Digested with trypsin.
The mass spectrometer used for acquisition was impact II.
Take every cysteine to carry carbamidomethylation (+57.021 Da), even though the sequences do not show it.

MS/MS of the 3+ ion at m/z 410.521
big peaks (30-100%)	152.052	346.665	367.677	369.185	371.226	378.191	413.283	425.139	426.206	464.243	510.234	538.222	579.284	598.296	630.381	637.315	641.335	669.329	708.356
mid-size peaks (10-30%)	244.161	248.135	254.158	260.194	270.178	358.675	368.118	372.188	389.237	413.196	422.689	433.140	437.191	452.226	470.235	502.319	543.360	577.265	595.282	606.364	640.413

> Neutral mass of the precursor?
That works out to 1228.541 Da: (m/z − 1.00728) × 3.

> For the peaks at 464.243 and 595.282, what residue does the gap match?
The interval measures 131.039 and matches methionine (M), residue mass 131.040.

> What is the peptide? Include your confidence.
DHN[Deamidated]GLPMTSTR 95%

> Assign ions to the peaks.
b3 = 368.118 | b4 = 425.139 | y4 = 464.243 | b5 = 538.222 | y5 = 595.282

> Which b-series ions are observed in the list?
b3, b4 and b5.

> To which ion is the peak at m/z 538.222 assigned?
m/z 538.222: b5, the first 5 residues (DHNGL), charge 1+.

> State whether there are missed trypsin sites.
The peptide contains none.